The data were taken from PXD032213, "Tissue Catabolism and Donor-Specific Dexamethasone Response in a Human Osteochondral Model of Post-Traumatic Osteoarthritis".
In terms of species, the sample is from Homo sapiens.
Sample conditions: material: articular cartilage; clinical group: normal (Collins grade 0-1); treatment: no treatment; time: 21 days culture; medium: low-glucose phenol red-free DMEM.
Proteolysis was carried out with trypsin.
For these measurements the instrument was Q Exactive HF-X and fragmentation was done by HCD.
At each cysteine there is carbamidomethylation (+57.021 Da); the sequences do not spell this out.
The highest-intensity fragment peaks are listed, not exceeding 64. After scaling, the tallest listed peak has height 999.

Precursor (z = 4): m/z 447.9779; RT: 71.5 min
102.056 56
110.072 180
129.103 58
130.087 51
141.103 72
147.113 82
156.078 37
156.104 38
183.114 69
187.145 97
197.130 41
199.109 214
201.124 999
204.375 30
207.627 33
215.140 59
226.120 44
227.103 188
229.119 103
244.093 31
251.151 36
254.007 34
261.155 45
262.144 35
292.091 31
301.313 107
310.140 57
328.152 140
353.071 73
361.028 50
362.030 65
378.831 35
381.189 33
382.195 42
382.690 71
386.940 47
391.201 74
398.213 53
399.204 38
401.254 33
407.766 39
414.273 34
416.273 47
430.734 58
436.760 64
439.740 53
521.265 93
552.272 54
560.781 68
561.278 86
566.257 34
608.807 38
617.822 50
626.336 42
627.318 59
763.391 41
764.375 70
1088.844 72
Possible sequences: {"DLPETLNELHLDHN[+0.9840]K": "fairly high", "DLPETLN[+0.9840]ELHLDHNK": "very low"}
The peaks do not settle the modification site.
Modified residues: deamidation on N14
Chemical formula: C77H121N21O28
Error: +7.5 ppm
Share of listed intensity explained: 49%
Bond coverage: 7 of 14
Protein: Biglycan (BGN, P21810)
Precursor neutral mass: 1787.882 Da
Order taken from the database: D1-L2, P3-L6, N7-L9, L11-D12
Peak labels for the leading candidate:
147.113 → y1
262.144 → y2
399.204 → y3
627.318 → y5
764.375 → y6
382.690 → y6++
560.781 → y9++
229.119 → b2
129.103 → y1-H2O
130.087 → y1-NH3
552.272 → y9-NH3++
608.807 → y10-NH3++
201.124 → a2
310.140 → internal PET-H2O
328.152 → internal PET
102.056 → Imm-E
110.072 → Imm-H
561.278 → y9++ isotope